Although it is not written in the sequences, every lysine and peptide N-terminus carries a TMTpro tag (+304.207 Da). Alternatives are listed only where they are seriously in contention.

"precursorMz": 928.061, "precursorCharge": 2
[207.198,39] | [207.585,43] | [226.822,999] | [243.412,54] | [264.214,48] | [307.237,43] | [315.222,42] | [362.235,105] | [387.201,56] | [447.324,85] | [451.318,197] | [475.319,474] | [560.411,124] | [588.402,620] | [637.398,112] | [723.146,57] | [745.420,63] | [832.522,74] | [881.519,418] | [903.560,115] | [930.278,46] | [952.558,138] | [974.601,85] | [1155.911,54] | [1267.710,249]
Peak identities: 451.318 (y(1)+); 637.398 (y(2)+); 881.519 (y(4)+); 952.558 (y(5)+); 1267.710 (y(8)+); 362.235 (b(1)+); 475.319 (b(2)+); 588.402 (b(3)+); 832.522 (b(5)+); 903.560 (b(6)+); 974.601 (b(7)+); 447.324 (a(2)+); 560.411 (a(3)+); 387.201 (internal PFAA)
Candidate: GLIPFAAPFWK
Chance of being right: 99%
Modifications: only the fixed ones
Chemical formula: C81[13C]14H141N15[15N]4O18
Matched intensity: 66%
Protein: Amine oxidase, flavin-containing (Bd2540, Q6MK71)
Position in protein: 356-366
Taxon: Bdellovibrio bacteriovorus
Order not fixed by the main ion series: P4-F5, P8-F9

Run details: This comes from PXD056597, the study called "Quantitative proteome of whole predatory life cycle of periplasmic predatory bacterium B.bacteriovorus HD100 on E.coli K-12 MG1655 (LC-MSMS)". Biological source: Bdellovibrio bacteriovorus HD100. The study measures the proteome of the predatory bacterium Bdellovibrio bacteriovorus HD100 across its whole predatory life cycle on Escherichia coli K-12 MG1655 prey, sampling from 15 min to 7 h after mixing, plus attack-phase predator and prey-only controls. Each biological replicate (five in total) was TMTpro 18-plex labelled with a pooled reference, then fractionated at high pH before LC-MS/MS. Sample details: strain: HD100 and K-12 MG1655; material: cell pellet; genotype: wild type; medium: Ca/HEPES buffer. Protease for the digest: trypsin. The instrument in this experiment was Orbitrap Fusion Lumos.